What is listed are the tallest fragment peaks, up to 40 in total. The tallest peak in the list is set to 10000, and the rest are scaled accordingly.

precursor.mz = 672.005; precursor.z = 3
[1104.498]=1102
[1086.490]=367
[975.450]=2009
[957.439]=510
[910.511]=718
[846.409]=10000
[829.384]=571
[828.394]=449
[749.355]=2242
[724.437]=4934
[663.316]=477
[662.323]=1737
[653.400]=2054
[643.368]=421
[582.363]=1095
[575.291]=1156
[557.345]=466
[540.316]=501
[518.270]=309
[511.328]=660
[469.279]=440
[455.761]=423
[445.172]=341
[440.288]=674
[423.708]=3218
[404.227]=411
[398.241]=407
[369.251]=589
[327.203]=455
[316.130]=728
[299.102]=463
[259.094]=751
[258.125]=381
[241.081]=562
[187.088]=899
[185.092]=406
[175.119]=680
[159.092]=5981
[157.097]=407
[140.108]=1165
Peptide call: [Propionyl]-KK[Propionyl]AAAAAWEEPSSGNGTAR
How sure: tentative
Close rivals: K[Propionyl]K[Propionyl]AAAAAWEEPSSGNGTAR (doubtful)
Positional isomers that this scan does not fully resolve.
From protein: Protein RCC2 (RCC2, Q9P258)
Organism: Homo sapiens
Labelled peaks, assuming the first:
157.097  PS-CO internal
159.092  imm W
175.119  y1
185.092  PS internal
241.081  EE-H2O internal
258.125  AW internal
259.094  EE internal
316.130  WE internal
327.203  b6²⁺
369.251  b2
398.241  K[Propionyl]AAA internal
404.227  y4
423.708  y9²⁺
440.288  b3
445.172  WEE internal
455.761  b8²⁺
511.328  b4
518.270  y5
575.291  y6
582.363  b5
653.400  b6
662.323  y7
724.437  b7
749.355  y8
828.394  y9-H2O
829.384  y9-NH3
846.409  y9
910.511  b8
957.439  y10-H2O
975.450  y10
1086.490  y11-H2O
1104.498  y11

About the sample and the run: Sample from Homo sapiens. Total extracts run on SDS-PAGE; histone and SNAP-H3.3 bands excised, propionylated, trypsin digested, C8 StageTip cleaned; C18 nanoLC 50-min gradient, Q Exactive HF DDA top10. Experimental condition: strain: U2OS; material: cells (histone gel bands from total extract). Proteolytic enzyme: trypsin. Data were collected with HCD fragmentation on Q Exactive HF.